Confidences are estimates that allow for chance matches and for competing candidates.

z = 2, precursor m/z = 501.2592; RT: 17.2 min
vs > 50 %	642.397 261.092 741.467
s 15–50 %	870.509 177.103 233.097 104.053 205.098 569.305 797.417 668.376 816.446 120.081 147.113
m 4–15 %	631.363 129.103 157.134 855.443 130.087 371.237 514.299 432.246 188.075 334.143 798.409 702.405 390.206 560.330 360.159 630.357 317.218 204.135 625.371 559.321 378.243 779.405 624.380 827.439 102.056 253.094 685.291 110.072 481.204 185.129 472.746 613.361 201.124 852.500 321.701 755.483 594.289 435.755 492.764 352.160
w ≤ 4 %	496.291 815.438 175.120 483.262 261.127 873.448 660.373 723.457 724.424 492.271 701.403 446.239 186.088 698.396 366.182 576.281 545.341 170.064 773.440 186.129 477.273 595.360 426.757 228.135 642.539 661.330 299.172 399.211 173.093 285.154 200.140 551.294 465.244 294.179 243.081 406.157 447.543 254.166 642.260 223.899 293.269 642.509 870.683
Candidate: GFEVHDLGK 0.99
Intensity explained: 29%
Bond coverage: 8 of 8
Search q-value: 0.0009
Neutral mass: 1000.504 Da
Cleavage: one end was not made by the enzyme
Peak assignments: 147.113 (y(1)) | 204.135 (y(2)) | 317.218 (y(3)) | 432.246 (y(4)) | 569.305 (y(5)) | 285.154 (y(5)(2+)) | 668.376 (y(6)) | 797.417 (y(7)) | 399.211 (y(7)(2+)) | 472.746 (y(8)(2+)) | 205.098 (b(2)) | 334.143 (b(3)) | 685.291 (b(6)) | 129.103 (y(1)-H2O) | 130.087 (y(1)-NH3) | 551.294 (y(5)-H2O) | 779.405 (y(7)-H2O) | 390.206 (y(7)-H2O(2+)) | 177.103 (a(2)) | 352.160 (int VHD) | 465.244 (int VHDL) | 481.204 (int EVHD) | 102.056 (Imm-E) | 110.072 (Imm-H) | 120.081 (Imm-F)

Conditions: The origin of the sample is Desulfofundulus sp. TPOSR. Sample conditions: strain: TPOSR (DSM 110707); genome: GCF_011393055.1; material: cells; treatment: methanol (20 mM) as electron donor; time: mid-exponential phase. enzyme=trypsin. Recorded with HCD fragmentation (instrument: Orbitrap Exploris 480).